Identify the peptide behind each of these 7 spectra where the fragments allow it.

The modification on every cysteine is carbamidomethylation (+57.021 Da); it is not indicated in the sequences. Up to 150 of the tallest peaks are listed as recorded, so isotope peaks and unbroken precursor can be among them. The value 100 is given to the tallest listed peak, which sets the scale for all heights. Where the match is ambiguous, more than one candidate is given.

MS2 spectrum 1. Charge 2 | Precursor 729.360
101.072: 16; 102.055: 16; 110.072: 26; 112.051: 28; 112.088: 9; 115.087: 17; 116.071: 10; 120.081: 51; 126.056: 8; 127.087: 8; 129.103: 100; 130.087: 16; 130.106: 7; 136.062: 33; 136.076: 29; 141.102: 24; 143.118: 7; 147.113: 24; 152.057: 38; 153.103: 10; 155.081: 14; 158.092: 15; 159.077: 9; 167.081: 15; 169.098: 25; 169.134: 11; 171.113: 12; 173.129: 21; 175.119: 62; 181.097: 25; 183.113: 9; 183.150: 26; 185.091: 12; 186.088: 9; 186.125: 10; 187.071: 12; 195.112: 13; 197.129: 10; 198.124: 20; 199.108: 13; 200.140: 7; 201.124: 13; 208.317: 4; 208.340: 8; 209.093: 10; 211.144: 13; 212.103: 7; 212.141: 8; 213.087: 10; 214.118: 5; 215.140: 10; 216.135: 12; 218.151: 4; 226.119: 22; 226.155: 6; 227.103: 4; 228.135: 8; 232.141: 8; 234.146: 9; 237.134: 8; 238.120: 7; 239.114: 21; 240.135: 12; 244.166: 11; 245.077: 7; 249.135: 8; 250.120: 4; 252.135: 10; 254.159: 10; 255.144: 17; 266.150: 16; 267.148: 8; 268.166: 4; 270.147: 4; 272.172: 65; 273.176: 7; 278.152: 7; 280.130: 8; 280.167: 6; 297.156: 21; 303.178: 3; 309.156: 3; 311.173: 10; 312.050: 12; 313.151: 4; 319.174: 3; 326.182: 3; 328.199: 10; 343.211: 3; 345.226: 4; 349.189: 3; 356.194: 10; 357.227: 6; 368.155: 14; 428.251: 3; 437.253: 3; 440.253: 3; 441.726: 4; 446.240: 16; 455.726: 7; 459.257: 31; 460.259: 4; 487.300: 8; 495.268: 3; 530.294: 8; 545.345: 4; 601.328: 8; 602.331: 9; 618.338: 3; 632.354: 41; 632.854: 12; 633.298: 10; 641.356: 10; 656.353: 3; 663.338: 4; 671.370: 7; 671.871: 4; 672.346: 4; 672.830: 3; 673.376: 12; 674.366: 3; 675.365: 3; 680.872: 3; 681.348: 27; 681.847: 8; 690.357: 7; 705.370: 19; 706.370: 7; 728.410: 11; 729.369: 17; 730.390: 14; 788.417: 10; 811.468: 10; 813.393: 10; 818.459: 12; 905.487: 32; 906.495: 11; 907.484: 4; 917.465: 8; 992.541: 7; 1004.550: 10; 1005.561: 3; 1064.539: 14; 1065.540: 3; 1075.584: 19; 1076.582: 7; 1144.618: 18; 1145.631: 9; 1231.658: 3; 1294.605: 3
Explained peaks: 175.119: y(1), 272.172: y(2), 343.211: y(3), 618.338: y(5), 705.370: y(6), 818.459: y(7), 905.487: y(8), 1004.550: y(9), 1075.584: y(10), 216.135: b(2), 158.092: y(1)-NH3, 255.144: y(2)-NH3, 326.182: y(3)-NH3, 1144.618: y(11)-H3PO4, 1231.658: y(12)-H3PO4, 198.124: b(2)-H2O, 199.108: b(2)-NH3, 356.194: b(4)-H3PO4, 633.298: b(12)-H2O^2, 297.156: internal QAP, 101.072: imm(Q), 112.088: imm(R-NH3), 120.081: imm(F), 273.176: y(2)+i, 706.370: y(6)+i, 906.495: y(8)+i, 1005.561: y(9)+i, 1076.582: y(10)+i, 1145.631: y(11)-H3PO4+i
Likeliest peptide: KSS(ph)AVSISFQAPR (confidence 98%)
PTMs: phosphorylation on S3; Source protein: Uncharacterized protein (NCU00003, Q7RYA2); Position in protein: 112-124

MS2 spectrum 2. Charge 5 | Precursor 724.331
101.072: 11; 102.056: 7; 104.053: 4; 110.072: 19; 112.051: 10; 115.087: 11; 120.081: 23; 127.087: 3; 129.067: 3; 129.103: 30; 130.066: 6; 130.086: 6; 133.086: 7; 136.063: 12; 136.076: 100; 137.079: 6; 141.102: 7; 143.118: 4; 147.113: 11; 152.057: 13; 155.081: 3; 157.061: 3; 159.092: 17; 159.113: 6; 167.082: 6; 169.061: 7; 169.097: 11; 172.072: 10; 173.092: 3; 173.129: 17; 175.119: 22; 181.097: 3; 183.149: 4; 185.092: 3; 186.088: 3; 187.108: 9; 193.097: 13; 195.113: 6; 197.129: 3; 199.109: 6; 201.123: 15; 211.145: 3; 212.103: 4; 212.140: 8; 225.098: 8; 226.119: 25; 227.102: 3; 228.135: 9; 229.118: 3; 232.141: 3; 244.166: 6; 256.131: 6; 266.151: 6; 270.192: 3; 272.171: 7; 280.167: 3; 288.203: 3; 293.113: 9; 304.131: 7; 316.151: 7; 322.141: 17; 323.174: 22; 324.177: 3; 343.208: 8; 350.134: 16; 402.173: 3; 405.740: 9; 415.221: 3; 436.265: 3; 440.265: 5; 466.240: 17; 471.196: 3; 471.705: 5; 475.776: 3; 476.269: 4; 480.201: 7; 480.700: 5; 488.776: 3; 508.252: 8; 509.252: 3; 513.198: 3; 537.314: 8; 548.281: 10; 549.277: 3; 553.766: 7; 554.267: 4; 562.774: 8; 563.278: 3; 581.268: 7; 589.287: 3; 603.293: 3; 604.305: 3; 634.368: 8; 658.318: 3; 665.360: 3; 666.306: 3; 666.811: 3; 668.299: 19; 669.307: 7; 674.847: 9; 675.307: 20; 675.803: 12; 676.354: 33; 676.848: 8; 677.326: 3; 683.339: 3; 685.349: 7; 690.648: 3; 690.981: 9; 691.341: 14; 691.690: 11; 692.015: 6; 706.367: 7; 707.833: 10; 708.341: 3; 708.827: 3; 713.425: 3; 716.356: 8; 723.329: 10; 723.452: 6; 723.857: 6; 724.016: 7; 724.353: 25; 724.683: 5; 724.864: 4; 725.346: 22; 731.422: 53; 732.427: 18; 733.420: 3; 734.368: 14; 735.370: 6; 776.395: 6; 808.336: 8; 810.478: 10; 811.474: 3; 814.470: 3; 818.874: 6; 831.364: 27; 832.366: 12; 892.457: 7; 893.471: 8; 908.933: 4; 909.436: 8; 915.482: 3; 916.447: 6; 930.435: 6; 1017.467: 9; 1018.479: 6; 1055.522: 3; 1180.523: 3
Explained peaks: 175.119: y(1), 343.208: y(3), 440.265: y(4), 537.314: y(5), 634.368: y(6), 731.422: y(7), 589.287: y(10)^2, 818.874: y(14)^2, 350.134: b(3), 513.198: b(4), 814.470: y(8)-H3PO4, 169.061: b(2)-H2O, 102.056: a(1), 322.141: a(3), 186.088: internal AGG, 226.119: internal PAG, 266.151: internal PPA, 323.174: internal PPQ, 508.252: internal PPAGGQ, 509.252: internal PQWP, 548.281: internal PPQPQ, 734.368: internal PPQPQW, 101.072: imm(Q), 110.072: imm(H), 136.076: imm(Y), 159.092: imm(W), 137.079: imm(Y)+i, 324.177: internal PPQ+i, 732.427: y(7)+i, 735.370: internal PPQPQW+i
Likeliest peptide: (ac)-SGYYEPPQPQWPPAGGQVSGWEHQT(ph)PPPPPAR (confidence 35%) / (ac)-SGYYEPPQPQWPPAGGQVS(ph)GWEHQTPPPPPAR (confidence 30%) / (ac)-SGYY(ph)EPPQPQWPPAGGQVSGWEHQTPPPPPAR (confidence 20%)
Positional isomers that this scan does not fully resolve.
Source protein: Uncharacterized protein (NCU00541, V5IQL3); Position in protein: 2-33

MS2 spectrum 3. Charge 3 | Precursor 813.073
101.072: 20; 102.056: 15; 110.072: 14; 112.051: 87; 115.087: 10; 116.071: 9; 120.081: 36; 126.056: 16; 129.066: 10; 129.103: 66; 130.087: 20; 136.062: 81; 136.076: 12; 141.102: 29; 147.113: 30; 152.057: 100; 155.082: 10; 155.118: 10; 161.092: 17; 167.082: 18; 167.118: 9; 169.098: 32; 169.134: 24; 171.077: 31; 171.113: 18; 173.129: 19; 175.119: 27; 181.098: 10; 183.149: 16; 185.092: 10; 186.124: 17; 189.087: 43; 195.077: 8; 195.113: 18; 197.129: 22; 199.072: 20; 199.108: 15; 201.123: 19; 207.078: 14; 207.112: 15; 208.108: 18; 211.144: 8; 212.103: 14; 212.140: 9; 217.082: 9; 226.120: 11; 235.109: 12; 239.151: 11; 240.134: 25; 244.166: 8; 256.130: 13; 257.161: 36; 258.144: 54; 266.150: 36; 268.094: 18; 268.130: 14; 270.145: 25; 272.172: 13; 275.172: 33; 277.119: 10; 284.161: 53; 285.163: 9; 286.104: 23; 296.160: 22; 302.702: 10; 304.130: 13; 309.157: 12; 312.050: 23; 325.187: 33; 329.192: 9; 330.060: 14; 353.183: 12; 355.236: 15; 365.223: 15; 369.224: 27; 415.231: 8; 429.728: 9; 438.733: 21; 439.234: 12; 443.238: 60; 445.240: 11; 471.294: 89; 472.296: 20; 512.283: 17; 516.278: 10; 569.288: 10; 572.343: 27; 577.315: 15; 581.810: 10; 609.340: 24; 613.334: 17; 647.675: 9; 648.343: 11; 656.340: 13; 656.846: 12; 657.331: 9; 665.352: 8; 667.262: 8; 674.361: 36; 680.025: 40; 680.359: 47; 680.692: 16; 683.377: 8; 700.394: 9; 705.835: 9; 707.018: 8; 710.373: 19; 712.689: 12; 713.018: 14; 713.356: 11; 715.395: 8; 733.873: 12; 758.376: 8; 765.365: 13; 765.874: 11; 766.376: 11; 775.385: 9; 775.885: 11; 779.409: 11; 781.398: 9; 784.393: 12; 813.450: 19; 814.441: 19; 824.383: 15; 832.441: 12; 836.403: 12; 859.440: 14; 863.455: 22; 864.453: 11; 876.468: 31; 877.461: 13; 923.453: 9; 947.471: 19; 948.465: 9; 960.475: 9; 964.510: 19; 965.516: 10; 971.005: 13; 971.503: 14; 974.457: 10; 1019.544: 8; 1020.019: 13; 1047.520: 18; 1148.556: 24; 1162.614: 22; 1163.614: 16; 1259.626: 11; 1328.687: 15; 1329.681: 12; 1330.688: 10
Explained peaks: 147.113: y(1), 275.172: y(2), 471.294: y(4), 572.343: y(5), 700.394: y(6), 964.510: y(8), 1162.614: y(10), 581.810: y(10)^2, 712.689: y(20)^3, 189.087: b(2), 129.103: y(1)-H2O, 130.087: y(1)-NH3, 257.161: y(2)-H2O, 258.144: y(2)-NH3, 683.377: y(6)-NH3, 1328.687: y(12)-H3PO4, 971.005: y(19)-H3PO4^2, 1019.544: y(20)-H3PO4^2, 171.077: b(2)-H2O, 284.161: b(3)-H2O, 161.092: a(2), 256.130: internal PAS, 266.150: internal PPA, 325.187: internal PVQ, 353.183: internal PPAS, 512.283: internal PASAGK, 101.072: imm(Q), 136.076: imm(Y), 285.163: b(3)-H2O+i, 472.296: y(4)+i, 713.018: y(20)^3+i, 713.356: y(20)^3+2i, 965.516: y(8)+i, 971.503: y(19)-H3PO4^2+i, 1163.614: y(10)+i, 1329.681: y(12)-H3PO4+i, 1330.688: y(12)-H3PO4+2i
Likeliest peptide: TSLPPASAGKTPS(ph)PTTYQTPVQK (confidence 50%) / TSLPPASAGKT(ph)PSPTTYQTPVQK (confidence 45%)
Positional isomers that this scan does not fully resolve.
Source protein: Coronin (crn, Q7RXM4); Position in protein: 490-512

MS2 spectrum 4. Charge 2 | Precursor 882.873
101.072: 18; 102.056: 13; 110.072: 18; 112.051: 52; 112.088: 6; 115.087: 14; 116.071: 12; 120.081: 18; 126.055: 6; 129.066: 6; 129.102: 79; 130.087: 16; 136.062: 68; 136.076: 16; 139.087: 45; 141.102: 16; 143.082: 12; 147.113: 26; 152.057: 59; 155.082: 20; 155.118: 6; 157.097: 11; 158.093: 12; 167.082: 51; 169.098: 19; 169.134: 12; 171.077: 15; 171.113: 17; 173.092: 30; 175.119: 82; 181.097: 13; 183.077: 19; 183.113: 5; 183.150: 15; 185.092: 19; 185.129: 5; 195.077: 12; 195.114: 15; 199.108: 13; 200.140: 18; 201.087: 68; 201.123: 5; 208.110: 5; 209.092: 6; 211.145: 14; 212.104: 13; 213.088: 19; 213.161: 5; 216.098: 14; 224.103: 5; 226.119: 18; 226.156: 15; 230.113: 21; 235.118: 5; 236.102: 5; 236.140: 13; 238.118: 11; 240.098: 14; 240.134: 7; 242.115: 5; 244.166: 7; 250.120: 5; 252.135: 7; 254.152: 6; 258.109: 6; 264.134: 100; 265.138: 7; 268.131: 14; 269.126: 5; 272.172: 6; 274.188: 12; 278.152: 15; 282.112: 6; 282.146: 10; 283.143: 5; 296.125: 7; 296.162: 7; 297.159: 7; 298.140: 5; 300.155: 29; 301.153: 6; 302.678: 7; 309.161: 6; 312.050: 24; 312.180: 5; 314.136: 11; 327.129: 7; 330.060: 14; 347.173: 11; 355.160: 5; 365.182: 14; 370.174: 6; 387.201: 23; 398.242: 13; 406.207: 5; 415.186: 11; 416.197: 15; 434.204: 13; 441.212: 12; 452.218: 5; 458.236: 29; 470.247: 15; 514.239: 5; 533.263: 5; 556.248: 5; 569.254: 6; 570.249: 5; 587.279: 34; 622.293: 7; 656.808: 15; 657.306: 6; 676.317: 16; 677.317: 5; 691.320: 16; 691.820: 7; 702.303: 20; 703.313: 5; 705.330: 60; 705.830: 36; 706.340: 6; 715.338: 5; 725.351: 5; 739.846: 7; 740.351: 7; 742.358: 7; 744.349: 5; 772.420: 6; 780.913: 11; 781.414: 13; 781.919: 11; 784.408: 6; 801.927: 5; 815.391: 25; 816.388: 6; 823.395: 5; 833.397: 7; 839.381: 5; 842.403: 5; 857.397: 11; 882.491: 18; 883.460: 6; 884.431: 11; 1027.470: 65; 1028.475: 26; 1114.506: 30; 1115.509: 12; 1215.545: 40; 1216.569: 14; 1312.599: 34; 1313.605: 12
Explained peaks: 175.119: y(1), 387.201: y(3), 458.236: y(4), 587.279: y(5), 702.303: y(6), 815.391: y(7), 1027.470: y(9), 514.239: y(9)^2, 1114.506: y(10), 1215.545: y(11), 1312.599: y(12), 656.808: y(12)^2, 705.330: y(13)^2, 158.093: y(1)-NH3, 370.174: y(3)-NH3, 441.212: y(4)-NH3, 570.249: y(5)-NH3, 739.846: y(14)-H3PO4^2, 171.077: b(2)-H2O, 258.109: b(3)-H3PO4, 355.160: b(4)-H3PO4, 452.218: b(5)-H3PO4, 278.152: internal PPT-H2O, 296.162: internal PPT, 298.140: internal EAP, 102.056: imm(E), 112.088: imm(R-NH3), 657.306: y(12)^2+i, 705.830: y(13)^2+i, 740.351: y(14)-H3PO4^2+i, 816.388: y(7)+i, 1028.475: y(9)+i, 1115.509: y(10)+i, 1313.605: y(12)+i
Likeliest peptide: TSS(ph)PPTSPDIDEAPDR (confidence 65%) / TS(ph)SPPTSPDIDEAPDR (confidence 25%) / T(ph)SSPPTSPDIDEAPDR (confidence 10%)
Positional isomers that this scan does not fully resolve.
Source protein: Uncharacterized protein (NCU02730, Q7SGB9); Position in protein: 92-107

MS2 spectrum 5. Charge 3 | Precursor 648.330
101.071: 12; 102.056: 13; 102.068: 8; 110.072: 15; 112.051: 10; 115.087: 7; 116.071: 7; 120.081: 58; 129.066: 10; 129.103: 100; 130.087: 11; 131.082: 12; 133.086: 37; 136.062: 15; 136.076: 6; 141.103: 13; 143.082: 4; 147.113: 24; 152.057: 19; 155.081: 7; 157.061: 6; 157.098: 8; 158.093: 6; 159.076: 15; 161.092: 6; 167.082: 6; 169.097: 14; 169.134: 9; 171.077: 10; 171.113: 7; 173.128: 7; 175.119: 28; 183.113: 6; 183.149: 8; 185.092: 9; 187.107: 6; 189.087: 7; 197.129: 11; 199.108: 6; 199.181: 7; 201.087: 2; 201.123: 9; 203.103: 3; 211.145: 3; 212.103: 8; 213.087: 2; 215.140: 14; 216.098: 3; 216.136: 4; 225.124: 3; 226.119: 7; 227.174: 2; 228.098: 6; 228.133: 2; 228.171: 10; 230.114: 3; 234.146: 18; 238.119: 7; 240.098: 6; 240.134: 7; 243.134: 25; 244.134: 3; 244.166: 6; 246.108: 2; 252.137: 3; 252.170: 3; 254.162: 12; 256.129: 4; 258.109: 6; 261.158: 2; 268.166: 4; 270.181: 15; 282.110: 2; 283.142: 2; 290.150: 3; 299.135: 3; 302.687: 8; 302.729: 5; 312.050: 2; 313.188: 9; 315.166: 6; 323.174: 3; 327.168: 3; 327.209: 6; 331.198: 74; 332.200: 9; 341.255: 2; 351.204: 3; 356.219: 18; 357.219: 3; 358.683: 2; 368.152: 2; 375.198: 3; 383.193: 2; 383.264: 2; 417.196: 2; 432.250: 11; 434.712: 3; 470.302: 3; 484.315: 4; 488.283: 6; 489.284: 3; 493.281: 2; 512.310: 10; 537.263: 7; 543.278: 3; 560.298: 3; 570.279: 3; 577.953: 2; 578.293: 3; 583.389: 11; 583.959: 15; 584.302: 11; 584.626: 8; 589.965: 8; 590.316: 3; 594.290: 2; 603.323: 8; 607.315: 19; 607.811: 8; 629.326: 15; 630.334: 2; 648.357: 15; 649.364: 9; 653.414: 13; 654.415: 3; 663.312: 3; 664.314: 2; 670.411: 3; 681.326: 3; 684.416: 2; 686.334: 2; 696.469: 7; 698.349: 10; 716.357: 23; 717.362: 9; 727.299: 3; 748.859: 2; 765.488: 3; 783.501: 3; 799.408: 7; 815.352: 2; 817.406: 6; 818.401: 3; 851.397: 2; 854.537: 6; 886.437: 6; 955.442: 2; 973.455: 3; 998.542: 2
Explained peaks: 147.113: y(1), 234.146: y(2), 331.198: y(3), 432.250: y(4), 560.298: y(5), 727.299: y(6), 228.171: b(2), 341.255: b(3), 470.302: b(4), 583.389: b(5), 696.469: b(6), 783.501: b(7), 854.537: b(8), 129.103: y(1)-H2O, 130.087: y(1)-NH3, 216.136: y(2)-H2O, 313.188: y(3)-H2O, 157.098: y(3)-H2O^2, 543.278: y(5)-NH3, 629.326: y(6)-H3PO4, 315.166: y(6)-H3PO4^2, 716.357: y(7)-H3PO4, 358.683: y(7)-H3PO4^2, 817.406: y(8)-H3PO4, 211.145: b(2)-NH3, 765.488: b(7)-H2O, 228.098: internal SAS-H2O, 246.108: internal SAS, 327.168: internal QTP, 356.219: internal LEL, 484.315: internal KLEL, 101.071: imm(Q), 102.056: imm(E), 332.200: y(3)+i, 357.219: internal LEL+i, 630.334: y(6)-H3PO4+i, 717.362: y(7)-H3PO4+i
Likeliest peptide: VKLELLSASSTSS(ph)QTPSK (confidence 80%) / VKLELLSASSTSSQT(ph)PSK (confidence 5%) / VKLELLSASSTS(ph)SQTPSK (confidence 5%)
Positional isomers that this scan does not fully resolve.
Source protein: 5-hydroxyisourate hydrolase (NCU01428, V5ILW6); Position in protein: 25-42

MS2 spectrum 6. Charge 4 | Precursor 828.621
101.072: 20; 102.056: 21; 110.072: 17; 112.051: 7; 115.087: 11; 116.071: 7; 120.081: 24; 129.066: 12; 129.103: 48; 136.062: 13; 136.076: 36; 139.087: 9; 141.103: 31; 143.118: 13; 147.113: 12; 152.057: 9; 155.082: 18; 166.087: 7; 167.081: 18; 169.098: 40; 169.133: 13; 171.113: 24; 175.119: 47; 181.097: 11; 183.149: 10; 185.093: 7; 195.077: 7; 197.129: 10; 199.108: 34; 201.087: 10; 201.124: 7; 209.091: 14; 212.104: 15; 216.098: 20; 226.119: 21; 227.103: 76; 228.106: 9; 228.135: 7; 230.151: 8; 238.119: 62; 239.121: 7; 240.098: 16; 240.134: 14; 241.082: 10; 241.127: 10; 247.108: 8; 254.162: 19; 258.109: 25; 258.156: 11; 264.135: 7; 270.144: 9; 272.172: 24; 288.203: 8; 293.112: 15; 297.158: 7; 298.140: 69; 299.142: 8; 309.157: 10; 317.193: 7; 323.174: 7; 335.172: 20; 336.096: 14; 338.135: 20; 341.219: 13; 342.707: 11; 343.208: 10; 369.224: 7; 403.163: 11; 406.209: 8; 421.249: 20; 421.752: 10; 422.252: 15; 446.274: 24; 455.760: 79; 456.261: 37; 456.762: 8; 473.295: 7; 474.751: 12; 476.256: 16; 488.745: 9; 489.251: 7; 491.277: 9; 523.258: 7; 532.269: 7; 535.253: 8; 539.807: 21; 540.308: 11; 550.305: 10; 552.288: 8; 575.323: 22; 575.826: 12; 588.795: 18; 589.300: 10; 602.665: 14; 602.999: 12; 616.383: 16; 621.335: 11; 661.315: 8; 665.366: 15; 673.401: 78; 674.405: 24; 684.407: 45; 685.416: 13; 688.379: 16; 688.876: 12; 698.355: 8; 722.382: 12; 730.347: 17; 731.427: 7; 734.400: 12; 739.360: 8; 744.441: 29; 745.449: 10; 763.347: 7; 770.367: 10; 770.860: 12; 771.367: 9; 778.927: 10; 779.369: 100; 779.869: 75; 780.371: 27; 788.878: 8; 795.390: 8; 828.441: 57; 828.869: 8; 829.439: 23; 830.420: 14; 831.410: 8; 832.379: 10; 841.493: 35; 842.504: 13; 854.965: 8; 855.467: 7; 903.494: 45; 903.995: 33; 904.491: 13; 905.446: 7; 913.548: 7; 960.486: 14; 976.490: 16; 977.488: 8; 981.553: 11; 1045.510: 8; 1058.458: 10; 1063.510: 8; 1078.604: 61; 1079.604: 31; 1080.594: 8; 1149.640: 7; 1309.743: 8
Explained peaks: 175.119: y(1), 288.203: y(2), 446.274: y(4), 616.383: y(6), 673.401: y(7), 744.441: y(8), 841.493: y(9), 421.249: y(9)^2, 588.795: y(12)^2, 171.113: b(2), 550.305: b(5), 621.335: b(6), 722.382: b(7), 455.760: y(10)-H3PO4^2, 981.553: y(11)-H3PO4, 491.277: y(11)-H3PO4^2, 1078.604: y(12)-H3PO4, 539.807: y(12)-H3PO4^2, 1149.640: y(13)-H3PO4, 575.323: y(13)-H3PO4^2, 688.379: y(15)-H3PO4^2, 905.446: b(10)-H3PO4, 976.490: b(11)-H3PO4, 488.745: b(11)-H3PO4^2, 1063.510: b(12)-H3PO4, 532.269: b(12)-H3PO4^2, 143.118: a(2), 216.098: internal TGG, 226.119: internal PAG, 228.135: internal GGI, 240.134: internal APA, 298.140: internal PEA, 336.096: internal PAS(ph), 101.072: imm(Q), 102.056: imm(E), 110.072: imm(H), 136.076: imm(Y), 299.142: internal PEA+i, 421.752: y(9)^2+i, 456.261: y(10)-H3PO4^2+i, 456.762: y(10)-H3PO4^2+2i, 489.251: b(11)-H3PO4^2+i, 540.308: y(12)-H3PO4^2+i, 575.826: y(13)-H3PO4^2+i, 589.300: y(12)^2+i, 674.405: y(7)+i, 688.876: y(15)-H3PO4^2+i, 745.449: y(8)+i, 842.504: y(9)+i, 977.488: b(11)-H3PO4+i, 1079.604: y(12)-H3PO4+i
Likeliest peptide: GLELHATGGS(ph)ASQEQYEPEAPAS(ph)PAGGISALR (confidence 70%) / GLELHATGGSAS(ph)QEQYEPEAPAS(ph)PAGGISALR (confidence 10%) / GLELHAT(ph)GGSASQEQYEPEAPAS(ph)PAGGISALR (confidence 10%)
Positional isomers that this scan does not fully resolve.
Source protein: Actin binding protein (NCU10073, Q7S016); Position in protein: 455-486

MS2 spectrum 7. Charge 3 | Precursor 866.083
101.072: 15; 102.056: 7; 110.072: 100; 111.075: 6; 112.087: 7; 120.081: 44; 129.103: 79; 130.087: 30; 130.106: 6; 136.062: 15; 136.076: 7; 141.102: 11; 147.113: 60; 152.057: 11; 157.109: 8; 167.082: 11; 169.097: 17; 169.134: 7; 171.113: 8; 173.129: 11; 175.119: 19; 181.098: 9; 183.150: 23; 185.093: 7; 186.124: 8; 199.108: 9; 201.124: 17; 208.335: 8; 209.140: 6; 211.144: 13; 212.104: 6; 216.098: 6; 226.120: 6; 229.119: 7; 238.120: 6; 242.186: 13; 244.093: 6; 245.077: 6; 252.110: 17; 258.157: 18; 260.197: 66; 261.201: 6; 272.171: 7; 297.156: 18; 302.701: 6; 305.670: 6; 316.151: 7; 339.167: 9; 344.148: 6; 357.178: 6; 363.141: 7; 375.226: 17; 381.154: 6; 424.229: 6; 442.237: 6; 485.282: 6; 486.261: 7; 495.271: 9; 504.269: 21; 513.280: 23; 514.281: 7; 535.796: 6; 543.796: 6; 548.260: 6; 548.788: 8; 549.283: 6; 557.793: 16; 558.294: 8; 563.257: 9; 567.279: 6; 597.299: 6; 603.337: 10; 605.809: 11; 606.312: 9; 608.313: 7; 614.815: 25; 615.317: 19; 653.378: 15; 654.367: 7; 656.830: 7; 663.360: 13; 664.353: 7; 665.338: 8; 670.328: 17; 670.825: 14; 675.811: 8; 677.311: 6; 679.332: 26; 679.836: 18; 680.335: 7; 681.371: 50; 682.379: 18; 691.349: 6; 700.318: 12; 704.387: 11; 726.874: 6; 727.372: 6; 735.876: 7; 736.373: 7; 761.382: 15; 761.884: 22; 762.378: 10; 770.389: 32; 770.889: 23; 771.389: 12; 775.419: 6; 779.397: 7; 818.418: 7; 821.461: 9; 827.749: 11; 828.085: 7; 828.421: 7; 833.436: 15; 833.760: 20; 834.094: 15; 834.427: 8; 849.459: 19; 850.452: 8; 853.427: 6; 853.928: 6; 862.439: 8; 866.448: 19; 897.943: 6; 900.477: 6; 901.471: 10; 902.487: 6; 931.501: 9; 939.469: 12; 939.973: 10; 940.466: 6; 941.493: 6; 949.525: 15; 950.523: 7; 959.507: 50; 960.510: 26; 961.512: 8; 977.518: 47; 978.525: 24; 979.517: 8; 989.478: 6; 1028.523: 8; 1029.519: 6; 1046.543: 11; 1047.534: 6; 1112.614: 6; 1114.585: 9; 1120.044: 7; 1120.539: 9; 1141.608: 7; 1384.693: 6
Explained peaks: 147.113: y(1), 260.197: y(2), 375.226: y(3), 504.269: y(4), 603.337: y(5), 704.387: y(6), 775.419: y(7), 959.507: y(9), 258.157: b(2), 442.237: b(4), 513.280: b(5), 305.670: b(6)^2, 681.371: b(7), 849.459: b(9), 977.518: b(10), 1114.585: b(11), 557.793: b(11)^2, 614.815: b(12)^2, 679.332: b(13)^2, 735.876: b(14)^2, 129.103: y(1)-H2O, 130.087: y(1)-NH3, 242.186: y(2)-H2O, 486.261: y(4)-H2O, 941.493: y(9)-H2O, 1028.523: y(10)-H3PO4, 1141.608: y(11)-H3PO4, 675.811: y(12)-H2O^2, 1384.693: y(13)-H3PO4, 424.229: b(4)-H2O, 495.271: b(5)-H2O, 297.156: b(6)-NH3^2, 663.360: b(7)-H2O, 548.788: b(11)-H2O^2, 549.283: b(11)-NH3^2, 605.809: b(12)-H2O^2, 670.328: b(13)-H2O^2, 726.874: b(14)-H2O^2, 727.372: b(14)-NH3^2, 770.389: b(15)-H3PO4^2, 897.943: b(18)-H3PO4^2, 1120.044: b(22)-H3PO4^2, 485.282: a(5), 653.378: a(7), 821.461: a(9), 949.525: a(10), 833.436: precursor-H3PO4^3, 141.102: internal AP-CO, 167.082: internal PS-H2O, 169.097: internal AP, 171.113: internal TP-CO, 173.129: internal TV-CO, 181.098: internal TP-H2O, 185.093: internal PS, 199.108: internal TP, 201.124: internal TV, 216.098: internal NE-CO, 229.119: internal VE, 244.093: internal NE, 245.077: internal ED, 252.110: internal HN, 339.167: internal NEL-H2O, 344.148: internal VED, 357.178: internal NEL, 363.141: internal HNE-H2O, 381.154: internal HNE, 548.260: internal PAQHN, 101.072: imm(Q), 102.056: imm(E), 110.072: imm(H), 112.087: imm(R-NH3), 111.075: imm(H)+i, 130.106: y(1)-H2O+i, 261.201: y(2)+i, 514.281: b(5)+i, 558.294: b(11)^2+i, 606.312: b(12)-H2O^2+i, 615.317: b(12)^2+i, 670.825: b(13)-H2O^2+i, 679.836: b(13)^2+i, 680.335: b(13)^2+2i, 682.379: b(7)+i, 736.373: b(14)^2+i, 770.889: b(15)-H3PO4^2+i, 771.389: b(15)-H3PO4^2+2i, 950.523: a(10)+i, 960.510: y(9)+i, 961.512: y(9)+2i, 978.525: b(10)+i, 1029.519: y(10)-H3PO4+i, 1120.539: b(22)-H3PO4^2+i
Likeliest peptide: RTPSAPAPAQHNELS(ph)PSATVEDLK (confidence 99%)
PTMs: phosphorylation on S15; Source protein: CBM21 domain-containing protein (NCU08779, U9W3Q8); Position in protein: 60-83

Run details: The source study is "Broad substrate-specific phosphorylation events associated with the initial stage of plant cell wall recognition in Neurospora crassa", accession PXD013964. Source organism: Neurospora crassa. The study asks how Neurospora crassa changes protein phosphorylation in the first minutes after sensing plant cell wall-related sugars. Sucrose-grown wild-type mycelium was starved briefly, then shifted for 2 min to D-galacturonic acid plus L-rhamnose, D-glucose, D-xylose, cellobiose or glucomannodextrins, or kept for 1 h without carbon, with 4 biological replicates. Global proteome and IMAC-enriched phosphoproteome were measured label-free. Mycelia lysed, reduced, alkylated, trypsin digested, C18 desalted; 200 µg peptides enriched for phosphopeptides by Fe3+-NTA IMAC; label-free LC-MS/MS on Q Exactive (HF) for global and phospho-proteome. Proteolysis: trypsin.